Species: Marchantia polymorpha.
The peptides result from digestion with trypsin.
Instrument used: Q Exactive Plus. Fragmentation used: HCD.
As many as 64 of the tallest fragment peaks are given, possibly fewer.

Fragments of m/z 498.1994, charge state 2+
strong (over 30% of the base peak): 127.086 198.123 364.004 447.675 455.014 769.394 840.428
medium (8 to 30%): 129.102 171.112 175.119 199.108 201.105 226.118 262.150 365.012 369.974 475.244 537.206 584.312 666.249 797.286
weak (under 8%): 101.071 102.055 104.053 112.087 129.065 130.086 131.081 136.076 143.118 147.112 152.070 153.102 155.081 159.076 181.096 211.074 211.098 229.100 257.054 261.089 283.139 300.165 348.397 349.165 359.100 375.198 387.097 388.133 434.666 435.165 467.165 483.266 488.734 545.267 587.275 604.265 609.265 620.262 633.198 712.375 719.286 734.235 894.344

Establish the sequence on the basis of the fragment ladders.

The precursor's neutral mass is 994.384 Da, given m/z 498.1994 and charge 2+.

We read the y series from the C-terminus, starting from water plus a proton (19.018):
y1 175.119: +156.101 = R
y2 262.150: +87.031 = S
y4 537.206: +275.056 = possibly C(+57.02) + D
y5 666.249: +129.043 = E
y6 797.286: +131.037 = M
y7 894.344: +97.058 = P
MH+ - last y ion: 101.05 = T

Reading, N- to C-terminus: TPME[gap 275.056]SR (unresolved stretches are given as masses).

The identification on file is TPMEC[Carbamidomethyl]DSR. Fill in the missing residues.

- C[Carbamidomethyl]D: calculated 275.058, observed 275.056
Its calculated mass is 994.385 Da, and the precursor gives 994.384.

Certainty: 0.99
Assigned peaks: 102.055 (imm. E), 104.053 (imm. M), 112.087 (imm. R-NH3), 171.112 (a2), 175.119 (y1), 181.096 (b2-H2O), 199.108 (b2), 262.150 (y2), 447.675 (y7^2), 537.206 (y4), 633.198 (int. PMEC[Carbamidomethyl]D), 666.249 (y5), 797.286 (y6), 894.344 (y7)